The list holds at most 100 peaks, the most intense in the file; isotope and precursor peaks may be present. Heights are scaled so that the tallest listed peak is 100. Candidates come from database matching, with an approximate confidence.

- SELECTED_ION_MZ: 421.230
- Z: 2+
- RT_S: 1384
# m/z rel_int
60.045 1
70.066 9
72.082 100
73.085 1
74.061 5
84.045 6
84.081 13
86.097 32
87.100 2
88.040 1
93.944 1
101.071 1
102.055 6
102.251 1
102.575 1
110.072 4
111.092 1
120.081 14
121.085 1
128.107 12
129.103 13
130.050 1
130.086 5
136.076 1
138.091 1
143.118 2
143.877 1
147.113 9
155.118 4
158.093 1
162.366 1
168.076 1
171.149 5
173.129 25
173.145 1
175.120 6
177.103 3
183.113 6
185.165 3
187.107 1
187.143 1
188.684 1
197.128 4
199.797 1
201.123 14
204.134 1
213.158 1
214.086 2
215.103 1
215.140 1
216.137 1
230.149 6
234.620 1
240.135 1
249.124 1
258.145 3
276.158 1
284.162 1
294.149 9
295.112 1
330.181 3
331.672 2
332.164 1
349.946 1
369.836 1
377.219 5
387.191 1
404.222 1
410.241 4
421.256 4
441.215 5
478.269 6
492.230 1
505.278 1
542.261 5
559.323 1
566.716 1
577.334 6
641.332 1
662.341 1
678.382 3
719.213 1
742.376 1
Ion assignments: 147.11 [y1 +K] | 294.15 [y2 +M[Oxidation]] | 441.22 [y3 +F] | 542.26 [y4 +T] | 641.33 [y5 +V] | 742.38 [y6 +T] | 201.12 [b2 +VT] | 129.10 [y1-H2O] | 130.09 [y1-NH3] | 230.15 [y2-CH4SO] | 377.22 [y3-CH4SO] | 478.27 [y4-CH4SO] | 577.33 [y5-CH4SO] | 678.38 [y6-CH4SO] | 183.11 [b2-H2O] | 173.13 [a2] | 249.12 [internal TF] | 295.11 [internal FM[Oxidation]] | 72.08 [Imm-V] | 74.06 [Imm-T] | 84.08 [Imm-K-NH3] | 120.08 [Imm-F] | 73.09 [Imm-V iso1] | 121.09 [Imm-F iso1]
First choice: VTVTFM[Oxidation]K [very high]
Modifications: oxidation on M6 | Formula: C38H64N8O11S | Matched intensity: 63% | Protein's organism: Felis catus

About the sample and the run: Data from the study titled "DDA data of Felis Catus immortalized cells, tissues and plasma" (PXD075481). The sample was obtained from Felis catus. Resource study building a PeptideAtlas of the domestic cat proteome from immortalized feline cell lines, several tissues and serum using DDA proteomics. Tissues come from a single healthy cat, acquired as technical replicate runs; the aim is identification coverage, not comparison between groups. Sample details: material: brain tissue; health: healthy. The digest was prepared with trypsin. Mass spectrometer Q Exactive HF, fragmentation HCD.